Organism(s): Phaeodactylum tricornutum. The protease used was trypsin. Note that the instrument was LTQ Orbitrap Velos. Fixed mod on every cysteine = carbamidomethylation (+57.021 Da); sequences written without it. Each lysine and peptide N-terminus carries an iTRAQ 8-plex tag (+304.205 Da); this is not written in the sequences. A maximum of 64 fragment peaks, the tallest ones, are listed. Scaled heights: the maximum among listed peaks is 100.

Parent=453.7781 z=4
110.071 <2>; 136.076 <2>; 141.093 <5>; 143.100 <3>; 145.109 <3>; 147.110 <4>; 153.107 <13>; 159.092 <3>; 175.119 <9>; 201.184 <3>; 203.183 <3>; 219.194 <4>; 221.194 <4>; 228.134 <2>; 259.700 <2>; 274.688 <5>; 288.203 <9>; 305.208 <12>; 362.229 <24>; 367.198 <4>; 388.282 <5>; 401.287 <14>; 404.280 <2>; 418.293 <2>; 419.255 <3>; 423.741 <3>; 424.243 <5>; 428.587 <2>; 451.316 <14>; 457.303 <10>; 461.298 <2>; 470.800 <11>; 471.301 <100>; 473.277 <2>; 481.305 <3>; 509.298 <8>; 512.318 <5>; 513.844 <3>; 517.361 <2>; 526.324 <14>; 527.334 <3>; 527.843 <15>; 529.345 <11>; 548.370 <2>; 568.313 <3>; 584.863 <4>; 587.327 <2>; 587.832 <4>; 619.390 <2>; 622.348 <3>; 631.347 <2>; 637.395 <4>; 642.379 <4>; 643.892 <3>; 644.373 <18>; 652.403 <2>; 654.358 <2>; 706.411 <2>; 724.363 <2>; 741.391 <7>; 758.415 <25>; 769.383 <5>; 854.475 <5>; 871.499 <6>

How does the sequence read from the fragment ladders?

Since the precursor at m/z 453.7781 has charge 4+, its neutral mass is 1811.083 Da.

Reading the y ions from the C-terminus, with water plus a proton (19.018) as the start:
y1 175.119: +156.101 = R
y2 288.203: +113.084 = L/I
y3 401.287: +113.084 = L/I
y4 529.345: +128.058 = Q
y5 644.373: +115.028 = D
y6 758.415: +114.042 = N
y7 871.499: +113.084 = L/I
From the last y ion up to MH+: 940.59 = a gap, not read here

What the steps support is (940.59 Da)LNDQLLR; they leave the rest open. I and L are not distinguished.

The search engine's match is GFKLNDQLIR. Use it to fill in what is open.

940.59: [iTRAQ8plex]-GFK[iTRAQ8plex], 940.596 by calculation
Peptide mass: 1811.088 Da (calculated).

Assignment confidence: 0.99
Matched peaks: y1 at 175.119 | y2 at 288.203 | y3 at 401.287 | y4 at 529.345 | y5 at 644.373 | y6 at 758.415 | y7 at 871.499 | y8++ at 652.403 | b2 at 509.298 | b3++ at 471.301 | b4++ at 527.843 | b5++ at 584.863 | b6++ at 642.379 | b7++ at 706.411 | y4-NH3 at 512.318 | y6-NH3 at 741.391 | y7-NH3 at 854.475 | y8-NH3++ at 643.892 | a2 at 481.305 | int(LN) at 228.134